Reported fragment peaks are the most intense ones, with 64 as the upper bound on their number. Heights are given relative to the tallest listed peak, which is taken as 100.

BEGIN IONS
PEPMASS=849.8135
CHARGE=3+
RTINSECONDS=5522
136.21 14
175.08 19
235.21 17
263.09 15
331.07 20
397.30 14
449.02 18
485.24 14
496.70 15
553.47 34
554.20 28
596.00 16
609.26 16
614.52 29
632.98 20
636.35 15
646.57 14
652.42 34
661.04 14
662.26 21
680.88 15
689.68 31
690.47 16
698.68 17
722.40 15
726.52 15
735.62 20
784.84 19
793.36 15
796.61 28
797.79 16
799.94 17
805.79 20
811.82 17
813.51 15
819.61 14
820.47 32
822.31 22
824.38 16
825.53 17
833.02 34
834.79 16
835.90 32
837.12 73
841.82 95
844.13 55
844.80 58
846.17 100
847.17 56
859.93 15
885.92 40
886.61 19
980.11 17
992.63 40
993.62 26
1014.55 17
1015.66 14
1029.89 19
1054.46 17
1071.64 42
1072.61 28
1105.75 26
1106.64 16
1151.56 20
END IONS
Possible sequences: {"AIADAVRVPVIASGGVGGLDDLVAGVR": "fairly confident"}
Calculated monoisotopic mass: 2546.4180 Da
Error: +0.2 ppm
Bonds covered: 8 of 26
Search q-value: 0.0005
Protein match: Imidazole glycerol phosphate synthase subunit HisF (hisF, A9W5U0)
Position in protein: 194-220
Order taken from the database: A1-V10, A12-G14, G18-D21, L22-V26
Marked peaks: y(1) at 175.08, y(6) at 614.52, y(10) at 1014.55, y(11) at 1071.64, b(10) at 992.63, b(11) at 1105.75, b(11)++ at 553.47, b(14)++ at 661.04, b(15)++ at 689.68, precursor-H2O+++ at 844.13, b(10) M+1 at 993.62, y(11) M+1 at 1072.61, b(11) M+1 at 1106.64

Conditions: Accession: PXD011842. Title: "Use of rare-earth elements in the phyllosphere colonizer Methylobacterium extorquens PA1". The sample was taken from Methylorubrum extorquens PA1. Conditions of this sample: strain: PA1; material: bacterial cells; setting: in planta (Arabidopsis thaliana phyllosphere). Digestion was done with trypsin. The spectra come from Orbitrap Fusion, and fragmentation was by HCD. Fragment tolerance: 0.5 m/z.